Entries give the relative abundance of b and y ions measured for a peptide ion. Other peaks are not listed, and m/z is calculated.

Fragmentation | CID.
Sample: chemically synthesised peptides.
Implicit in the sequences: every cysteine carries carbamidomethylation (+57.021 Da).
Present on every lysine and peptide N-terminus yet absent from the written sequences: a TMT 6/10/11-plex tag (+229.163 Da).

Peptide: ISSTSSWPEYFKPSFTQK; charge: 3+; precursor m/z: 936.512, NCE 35
343.254 / 15 (b1)
376.276 / 19 (y1)
430.286 / 9 (b2)
468.771 / 2 (y6^2+)
504.334 / 11 (y2)
517.318 / 7 (b3)
605.382 / 22 (y3)
618.366 / 11 (b4)
647.400 / 28 (y7^2+)
705.398 / 17 (b5)
720.934 / 13 (y8^2+)
752.450 / 15 (y4)
792.430 / 37 (b6)
802.466 / 72 (y9^2+)
839.482 / 15 (y5)
866.987 / 7 (y10^2+)
915.514 / 100 (y11^2+)
936.501 / 19 (b12^2+)
978.509 / 44 (b7)
985.027 / 4 (b13^2+)
1008.553 / 28 (y12^2+)
1028.543 / 9 (b14^2+)
1052.069 / 11 (y13^2+)
1095.585 / 20 (y14^2+)
1102.077 / 19 (b15^2+)
1146.109 / 7 (y15^2+)
1152.601 / 7 (b16^2+)
1189.625 / 7 (y16^2+)
1204.605 / 26 (b9)
1216.631 / 13 (b17^2+)
1233.141 / 72 (y17^2+)
1293.793 / 17 (y7)
1367.668 / 11 (b10)
1440.861 / 9 (y8)
1514.736 / 15 (b11)
1603.925 / 4 (y9)
1830.020 / 7 (y11)
1871.994 / 4 (b12)

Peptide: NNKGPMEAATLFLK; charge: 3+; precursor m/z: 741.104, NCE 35
344.213 / 6 (b1)
375.260 / 1 (y4^2+)
376.276 / 44 (y1)
408.261 / 7 (b3^2+)
425.784 / 2 (y5^2+)
436.771 / 10 (b4^2+)
458.256 / 5 (b2)
485.298 / 4 (b5^2+)
489.360 / 39 (y2)
550.818 / 11 (b6^2+)
561.342 / 2 (y8^2+)
615.339 / 87 (b7^2+)
626.862 / 1 (y9^2+)
636.428 / 75 (y3)
650.858 / 80 (b8^2+)
675.389 / 5 (y10^2+)
686.376 / 100 (b9^2+)
703.899 / 8 (y11^2+)
749.512 / 22 (y4)
793.442 / 53 (b11^2+)
815.514 / 4 (b3)
850.560 / 30 (y5)
866.976 / 54 (b12^2+)
872.535 / 5 (b4)
882.528 / 5 (y12^2+)
921.597 / 19 (y6)
923.518 / 25 (b13^2+)
939.550 / 8 (y13^2+)
969.588 / 5 (b5)
992.634 / 20 (y7)
1100.629 / 2 (b6)
1121.677 / 3 (y8)
1229.671 / 2 (b7)
1252.717 / 3 (y9)
1349.770 / 2 (y10)
1371.745 / 2 (b9)
1406.792 / 1 (y11)

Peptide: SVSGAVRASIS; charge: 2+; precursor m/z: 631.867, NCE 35
316.690 / 1 (y6^2+)
317.202 / 14 (b1)
377.203 / 1 (y4)
416.271 / 8 (b2)
443.769 / 28 (b7^2+)
473.769 / 3 (y10^2+)
479.288 / 6 (b8^2+)
503.303 / 13 (b3)
522.804 / 53 (b9^2+)
533.304 / 5 (y5)
560.324 / 12 (b4)
579.346 / 100 (b10^2+)
703.410 / 3 (y7)
730.430 / 18 (b6)
760.431 / 15 (y8)
847.463 / 24 (y9)
946.532 / 15 (y10)
1044.600 / 3 (b9)

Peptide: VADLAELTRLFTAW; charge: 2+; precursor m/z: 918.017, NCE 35
329.239 / 15 (b1)
377.182 / 3 (y3)
400.276 / 11 (b2)
515.303 / 100 (b3)
524.250 / 1 (y4)
599.853 / 18 (b9^2+)
628.387 / 21 (b4)
656.395 / 15 (b10^2+)
660.869 / 2 (y11^2+)
699.424 / 28 (b5)
718.383 / 2 (y12^2+)
729.930 / 46 (b11^2+)
753.901 / 4 (y13^2+)
780.453 / 32 (b12^2+)
793.436 / 21 (y6)
815.972 / 90 (b13^2+)
828.466 / 36 (b6)
894.483 / 19 (y7)
941.551 / 17 (b7)
1007.567 / 39 (y8)
1042.598 / 7 (b8)
1136.610 / 15 (y9)
1198.699 / 7 (b9)
1207.647 / 17 (y10)
1311.783 / 4 (b10)
1320.731 / 96 (y11)
1435.758 / 14 (y12)
1458.852 / 6 (b11)
1506.795 / 32 (y13)
1559.899 / 3 (b12)
1630.937 / 2 (b13)

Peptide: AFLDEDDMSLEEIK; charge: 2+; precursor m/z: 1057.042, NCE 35
301.207 / 5 (b1)
376.276 / 41 (y1)
448.276 / 22 (b2)
489.360 / 27 (y2)
561.360 / 20 (b3)
618.402 / 28 (y3)
676.387 / 100 (b4)
719.353 / 3 (y10^2+)
747.445 / 21 (y4)
805.429 / 20 (b5)
833.408 / 2 (y12^2+)
860.529 / 14 (y5)
920.456 / 73 (b6)
947.561 / 26 (y6)
1035.483 / 94 (b7)
1078.602 / 78 (y7)
1166.524 / 22 (b8)
1193.629 / 59 (y8)
1253.556 / 13 (b9)
1308.655 / 21 (y9)
1366.640 / 9 (b10)
1437.698 / 66 (y10)
1495.682 / 19 (b11)
1552.725 / 23 (y11)
1624.725 / 29 (b12)
1665.809 / 10 (y12)
1737.809 / 18 (b13)
1812.877 / 13 (y13)